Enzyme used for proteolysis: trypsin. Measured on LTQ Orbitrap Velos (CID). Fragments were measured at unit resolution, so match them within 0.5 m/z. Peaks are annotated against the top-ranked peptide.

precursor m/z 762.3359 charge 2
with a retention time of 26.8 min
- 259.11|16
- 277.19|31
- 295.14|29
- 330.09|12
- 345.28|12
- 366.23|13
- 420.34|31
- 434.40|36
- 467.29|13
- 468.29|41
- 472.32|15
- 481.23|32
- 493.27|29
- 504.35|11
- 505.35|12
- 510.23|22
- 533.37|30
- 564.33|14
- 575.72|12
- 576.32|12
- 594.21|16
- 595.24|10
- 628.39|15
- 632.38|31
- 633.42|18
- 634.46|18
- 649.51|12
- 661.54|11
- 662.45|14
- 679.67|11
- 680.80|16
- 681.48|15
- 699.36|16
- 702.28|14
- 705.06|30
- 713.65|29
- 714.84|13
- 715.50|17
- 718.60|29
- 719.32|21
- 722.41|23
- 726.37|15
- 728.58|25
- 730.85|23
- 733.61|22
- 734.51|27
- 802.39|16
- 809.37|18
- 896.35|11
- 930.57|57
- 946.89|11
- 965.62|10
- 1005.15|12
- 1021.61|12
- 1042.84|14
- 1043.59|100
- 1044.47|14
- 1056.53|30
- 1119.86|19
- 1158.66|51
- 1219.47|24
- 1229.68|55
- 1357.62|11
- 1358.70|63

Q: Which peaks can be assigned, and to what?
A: y2-18 (277.19), y2 (295.14), y3 (366.23), b1 (468.29), y4 (481.23), y5-18 (576.32), y5 (594.21), b2 (628.39), b3 (715.50), y6 (722.41), b4 (802.39), y7 (809.37), y8 (896.35), b5 (930.57), b6 (1043.59), b6+i (1044.47), y9 (1056.53), b7 (1158.66), b8 (1229.68), b9 (1358.70)

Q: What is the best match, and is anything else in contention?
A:
  (itraq8)-YC(cam)SSQIDAEM(ox) (99%)

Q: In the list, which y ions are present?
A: y2, y3, y4, y5, y6, y7, y8 and y9.